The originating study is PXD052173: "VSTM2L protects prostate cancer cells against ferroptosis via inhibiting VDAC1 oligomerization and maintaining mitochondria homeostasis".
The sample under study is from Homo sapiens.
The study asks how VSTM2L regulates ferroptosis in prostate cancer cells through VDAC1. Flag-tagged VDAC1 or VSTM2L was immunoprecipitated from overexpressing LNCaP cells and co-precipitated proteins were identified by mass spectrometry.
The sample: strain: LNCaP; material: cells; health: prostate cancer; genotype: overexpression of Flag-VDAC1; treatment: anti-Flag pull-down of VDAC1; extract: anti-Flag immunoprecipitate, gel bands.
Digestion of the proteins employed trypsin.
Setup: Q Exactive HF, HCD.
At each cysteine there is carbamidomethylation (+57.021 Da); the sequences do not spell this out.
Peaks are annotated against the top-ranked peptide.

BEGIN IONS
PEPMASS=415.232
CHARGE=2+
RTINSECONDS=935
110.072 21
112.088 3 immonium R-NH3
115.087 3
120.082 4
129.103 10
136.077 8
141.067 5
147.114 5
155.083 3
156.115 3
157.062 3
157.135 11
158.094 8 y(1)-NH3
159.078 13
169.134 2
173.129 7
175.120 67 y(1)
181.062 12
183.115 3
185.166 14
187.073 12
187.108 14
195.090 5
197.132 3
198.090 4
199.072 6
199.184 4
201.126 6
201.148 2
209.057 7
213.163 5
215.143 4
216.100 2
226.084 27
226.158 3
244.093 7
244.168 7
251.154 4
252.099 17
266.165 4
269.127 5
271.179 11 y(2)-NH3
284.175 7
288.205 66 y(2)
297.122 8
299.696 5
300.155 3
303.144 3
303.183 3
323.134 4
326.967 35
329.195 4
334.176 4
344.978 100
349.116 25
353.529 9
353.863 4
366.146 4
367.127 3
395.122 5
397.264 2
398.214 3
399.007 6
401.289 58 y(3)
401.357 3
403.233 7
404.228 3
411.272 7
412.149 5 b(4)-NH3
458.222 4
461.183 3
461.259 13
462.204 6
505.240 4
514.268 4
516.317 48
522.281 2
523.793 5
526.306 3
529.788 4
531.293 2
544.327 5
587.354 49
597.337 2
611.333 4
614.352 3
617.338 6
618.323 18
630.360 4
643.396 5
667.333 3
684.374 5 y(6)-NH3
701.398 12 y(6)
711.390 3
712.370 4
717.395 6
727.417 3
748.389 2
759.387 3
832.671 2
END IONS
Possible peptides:
1. QENGILR	possible